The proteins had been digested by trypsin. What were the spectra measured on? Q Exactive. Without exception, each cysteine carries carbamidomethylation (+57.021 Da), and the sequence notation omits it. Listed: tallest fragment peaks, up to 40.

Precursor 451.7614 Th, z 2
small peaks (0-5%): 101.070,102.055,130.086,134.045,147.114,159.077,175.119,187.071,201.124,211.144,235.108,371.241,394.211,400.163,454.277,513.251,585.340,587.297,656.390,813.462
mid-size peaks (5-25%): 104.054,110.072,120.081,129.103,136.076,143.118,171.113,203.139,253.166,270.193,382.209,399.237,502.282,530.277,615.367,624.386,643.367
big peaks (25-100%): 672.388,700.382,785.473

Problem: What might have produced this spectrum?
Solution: LREMLGLA
How sure: confident
Other contenders: nothing close

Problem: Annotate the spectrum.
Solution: immonium E = 102.055, immonium M = 104.054, int(LG-CO) = 143.118, int(LG) = 171.113, y2 = 203.139, b2-NH3 = 253.166, b2 = 270.193, a3 = 371.241, b3-NH3 = 382.209, b3 = 399.237, a4 = 502.282, b4-NH3 = 513.251, b4 = 530.277, a5 = 615.367, b5 = 643.367, a6 = 672.388, b6 = 700.382, a7 = 785.473, b7 = 813.462